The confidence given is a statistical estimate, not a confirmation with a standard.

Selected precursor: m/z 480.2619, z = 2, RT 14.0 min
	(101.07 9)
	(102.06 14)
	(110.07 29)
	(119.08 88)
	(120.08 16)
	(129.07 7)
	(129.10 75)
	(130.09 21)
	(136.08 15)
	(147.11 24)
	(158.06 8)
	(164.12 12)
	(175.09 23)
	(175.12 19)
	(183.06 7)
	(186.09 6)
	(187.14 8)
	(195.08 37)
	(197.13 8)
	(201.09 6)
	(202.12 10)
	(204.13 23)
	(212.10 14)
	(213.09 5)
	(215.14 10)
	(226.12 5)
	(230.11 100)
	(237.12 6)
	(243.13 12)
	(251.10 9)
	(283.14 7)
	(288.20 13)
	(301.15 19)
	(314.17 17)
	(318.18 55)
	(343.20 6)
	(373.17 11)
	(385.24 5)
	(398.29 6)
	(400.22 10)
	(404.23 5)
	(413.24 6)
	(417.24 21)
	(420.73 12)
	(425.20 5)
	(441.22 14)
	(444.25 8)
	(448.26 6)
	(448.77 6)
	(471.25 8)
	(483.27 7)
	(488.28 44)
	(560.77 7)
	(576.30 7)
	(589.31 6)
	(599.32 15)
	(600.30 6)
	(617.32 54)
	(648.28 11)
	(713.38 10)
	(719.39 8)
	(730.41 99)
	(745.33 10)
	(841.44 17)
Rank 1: TQLEAVNGK
Assignment confidence: 99%
Mods: none
Calculated monoisotopic mass: 958.5084 Da
Error: +0.9 ppm
Share of listed intensity explained: 62%
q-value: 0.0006
Protein match: Heat shock 70 kDa protein 12B (HSPA12B, Q96MM6)
Position in protein: 157-165
Species: Homo sapiens
Peak annotations:
y1	147.11
y2	204.13
y3	318.18
y4	417.24
y5	488.28
y6	617.32
y7	730.41
b2	230.11
b3	343.20
y1-H2O	129.10
y1-NH3	130.09
y3-NH3	301.15
y4-NH3	400.22
y6-H2O	599.32
y6-NH3	600.30
y7-NH3	713.38
y8-NH3	841.44
y8-H2O²⁺	420.73
b2-H2O	212.10
b2-NH3	213.09
a2	202.12
prec-H2O²⁺	471.25
EA internal	201.09
LE-CO internal	215.14
LE internal	243.13
LEA internal	314.17
LEAV internal	413.24
immonium Q	101.07
immonium E	102.06

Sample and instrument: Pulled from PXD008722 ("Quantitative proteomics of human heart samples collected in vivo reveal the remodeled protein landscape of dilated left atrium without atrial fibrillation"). The sample under study is from Homo sapiens. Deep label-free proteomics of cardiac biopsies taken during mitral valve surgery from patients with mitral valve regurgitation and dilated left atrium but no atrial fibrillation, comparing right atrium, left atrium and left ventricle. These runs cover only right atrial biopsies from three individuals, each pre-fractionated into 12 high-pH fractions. Sample conditions: material: right atrium biopsy; clinical group: mitral valve regurgitation; fraction: 1. Peptides were produced with trypsin as the protease. The measurements used Q Exactive as the mass spectrometer and HCD for fragmentation.